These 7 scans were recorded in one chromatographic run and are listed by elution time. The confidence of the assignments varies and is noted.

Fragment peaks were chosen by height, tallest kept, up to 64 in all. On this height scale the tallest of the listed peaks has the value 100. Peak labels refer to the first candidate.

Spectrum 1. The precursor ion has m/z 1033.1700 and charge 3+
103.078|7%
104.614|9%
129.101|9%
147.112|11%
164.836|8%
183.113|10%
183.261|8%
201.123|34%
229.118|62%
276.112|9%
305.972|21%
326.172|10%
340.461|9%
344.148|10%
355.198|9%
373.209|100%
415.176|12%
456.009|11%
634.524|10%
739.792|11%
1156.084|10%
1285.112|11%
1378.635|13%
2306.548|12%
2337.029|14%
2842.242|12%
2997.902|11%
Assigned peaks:
y1	147.112
y3	373.209
y20^2	1156.084
y22^2	1285.112
b2	229.118
y1-18	129.101
y3-18	355.198
a2	201.123
internal VPE	326.172
Plausible peptides:
1) IDLDAEEENIQEGPKETIEIETQVPEK selected as M+1: 0.35
2) IDLDAEEEN[Deamidated]IQEGPKETIEIETQVPEK: 0.15

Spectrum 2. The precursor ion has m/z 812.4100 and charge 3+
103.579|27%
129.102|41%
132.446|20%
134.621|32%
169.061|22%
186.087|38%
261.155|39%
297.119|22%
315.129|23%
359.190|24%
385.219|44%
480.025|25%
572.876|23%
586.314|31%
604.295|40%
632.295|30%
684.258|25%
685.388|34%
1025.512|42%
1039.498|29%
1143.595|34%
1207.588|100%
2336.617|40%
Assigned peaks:
y3	261.155
y9	1039.498
y11	1207.588
y11^2	604.295
b3	359.190
b5	586.314
b6	685.388
y1-18	129.102
y11-64	1143.595
internal EGQ-18	297.119
internal EGQ	315.129
Plausible peptides:
1) TEKQVVVEGQEPANFWM[Oxidation]ALGGK selected as M+1: 0.90
Modified residues: oxidation on M17
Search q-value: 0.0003
Order not shown by the fragments: T1-K3, Q4-V5, V7-E11, P12-A13, N14-L19, G20-K22

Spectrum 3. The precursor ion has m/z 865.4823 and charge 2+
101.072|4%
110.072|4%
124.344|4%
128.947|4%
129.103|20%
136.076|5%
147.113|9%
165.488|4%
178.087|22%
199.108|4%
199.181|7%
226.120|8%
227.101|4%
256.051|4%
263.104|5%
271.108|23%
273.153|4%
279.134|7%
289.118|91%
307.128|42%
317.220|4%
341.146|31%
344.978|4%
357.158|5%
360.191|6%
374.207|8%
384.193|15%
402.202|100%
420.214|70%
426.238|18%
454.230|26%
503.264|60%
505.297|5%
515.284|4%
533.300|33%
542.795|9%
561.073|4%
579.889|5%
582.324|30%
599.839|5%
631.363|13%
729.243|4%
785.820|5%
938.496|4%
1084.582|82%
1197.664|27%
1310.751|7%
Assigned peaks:
y1	147.113
y4	503.264
y5	631.363
y9	1084.582
y9^2	542.795
y10	1197.664
y11	1310.751
b2	307.128
b3	420.214
b4	533.300
y1-18	129.103
b2-18	289.118
b3-18	402.202
b4-18	515.284
a1	178.087
a2	279.134
internal PE-28	199.108
internal PQ	226.120
internal PE	227.101
internal PEN	341.146
internal PQM	357.158
internal IPEN	454.230
internal PENLK	582.324
immonium Q	101.072
immonium Y	136.076
Plausible peptides:
1) [Acetyl]-YTIIIPENLKPQMK: 0.85
Modified residues: acetylation on the N-terminus
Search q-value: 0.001
Order not shown by the fragments: Y1-T2, P6-L9, P11-M13

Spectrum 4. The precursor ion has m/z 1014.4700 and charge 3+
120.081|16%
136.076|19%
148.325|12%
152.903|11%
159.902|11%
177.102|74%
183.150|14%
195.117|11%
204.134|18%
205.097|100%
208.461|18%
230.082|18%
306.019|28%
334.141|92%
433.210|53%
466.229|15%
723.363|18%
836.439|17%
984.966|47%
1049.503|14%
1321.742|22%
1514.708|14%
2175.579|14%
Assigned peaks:
y2	204.134
y4	466.229
y6	723.363
y7	836.439
y12	1514.708
y16^2	984.966
y17^2	1049.503
b2	205.097
b3	334.141
b4	433.210
a2	177.102
immonium F	120.081
immonium Y	136.076
Plausible peptides:
1) GFEVVYM[Oxidation]TEPIDEYC[Carbamidomethyl]VQQLKEFDGK selected as M+1: 0.75
2) GFEVIYM[Oxidation]SEPIDEYC[Carbamidomethyl]VQQLKEFDGK selected as M+1: 0.15

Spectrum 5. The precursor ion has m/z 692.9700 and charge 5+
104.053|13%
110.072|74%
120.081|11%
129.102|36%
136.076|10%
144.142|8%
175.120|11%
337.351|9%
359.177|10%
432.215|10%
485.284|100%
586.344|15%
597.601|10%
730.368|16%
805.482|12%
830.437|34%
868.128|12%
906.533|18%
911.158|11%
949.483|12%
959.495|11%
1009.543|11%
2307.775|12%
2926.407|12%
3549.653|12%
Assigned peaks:
y1	175.120
y4	485.284
y6	730.368
y17^2	1009.543
b4	359.177
b6	586.344
b23^3	830.437
b24^3	868.128
immonium M	104.053
immonium H	110.072
immonium Y	136.076
Plausible peptides:
1) MAGVKVPLVAMHHAYVVTERIEGIQNMPNVR selected as M+1: 0.90
Modified residues: none
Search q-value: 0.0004
Order not shown by the fragments: M1-V4, K5-V6, P7-A14, Y15-G23, N26-M27, P28-V30

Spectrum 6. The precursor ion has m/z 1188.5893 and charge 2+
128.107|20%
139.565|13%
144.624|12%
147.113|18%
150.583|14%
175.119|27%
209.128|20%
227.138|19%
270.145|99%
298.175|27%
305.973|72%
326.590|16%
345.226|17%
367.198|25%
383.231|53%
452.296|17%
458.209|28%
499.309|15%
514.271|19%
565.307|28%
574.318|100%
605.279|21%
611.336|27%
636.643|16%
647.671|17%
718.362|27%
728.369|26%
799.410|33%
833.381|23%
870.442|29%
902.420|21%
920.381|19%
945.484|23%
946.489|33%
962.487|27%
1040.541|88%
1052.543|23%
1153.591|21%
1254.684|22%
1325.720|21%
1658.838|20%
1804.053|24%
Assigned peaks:
y1	175.119
y3	345.226
y5	565.307
y6	728.369
y7	799.410
y8	870.442
y10	1040.541
y12	1254.684
y13	1325.720
y16	1658.838
b2	227.138
b3	298.175
b4	458.209
b5	605.279
b6	718.362
b7	833.381
b2-18	209.128
b8-18	902.420
a1	128.107
Plausible peptides:
1) [Acetyl]-LAAC[Carbamidomethyl]FLDSMATLGLAAYGYGIR: 0.90
Modified residues: acetylation on the N-terminus and carbamidomethylation on C4
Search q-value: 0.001
Order not shown by the fragments: L1-A2, S8-M9, T11-L12, G13-L14, G18-Y19, G20-I21

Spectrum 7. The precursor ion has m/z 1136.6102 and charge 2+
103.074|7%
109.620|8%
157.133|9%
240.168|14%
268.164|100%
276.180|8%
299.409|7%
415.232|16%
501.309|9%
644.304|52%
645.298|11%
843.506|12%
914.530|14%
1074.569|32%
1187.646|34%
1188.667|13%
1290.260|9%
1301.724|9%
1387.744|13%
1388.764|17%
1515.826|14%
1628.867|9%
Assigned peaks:
y4	501.309
y7	843.506
y8	914.530
y9	1074.569
y10	1187.646
y13	1515.826
b2	268.164
b3	415.232
b5	644.304
a2	240.168
Plausible peptides:
1) [Delta:H(2)C(2)]-IQFNDLQSLLC[Carbamidomethyl]ATLQNVLR: 0.90
Modified residues: an acetaldehyde adduct on the N-terminus and carbamidomethylation on C11
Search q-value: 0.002
Order not shown by the fragments: I1-Q2, N4-D5, Q7-L9, T13-Q15, N16-R19

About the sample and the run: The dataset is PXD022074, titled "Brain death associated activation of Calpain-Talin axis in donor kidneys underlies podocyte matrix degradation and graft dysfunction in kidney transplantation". Sample species: Homo sapiens. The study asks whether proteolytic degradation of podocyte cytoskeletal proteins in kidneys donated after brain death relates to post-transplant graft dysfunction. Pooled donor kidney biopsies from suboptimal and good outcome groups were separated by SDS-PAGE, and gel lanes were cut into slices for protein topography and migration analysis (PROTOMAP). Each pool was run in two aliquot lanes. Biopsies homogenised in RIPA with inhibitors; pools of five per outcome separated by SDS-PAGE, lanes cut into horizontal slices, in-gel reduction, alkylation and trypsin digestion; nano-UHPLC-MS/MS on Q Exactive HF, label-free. Experimental condition: run type: fraction series; material: kidney cortex biopsy, pooled; fraction: gel slice 08. Protein cleavage by trypsin. Tandem mass spectra were obtained on Q Exactive HF.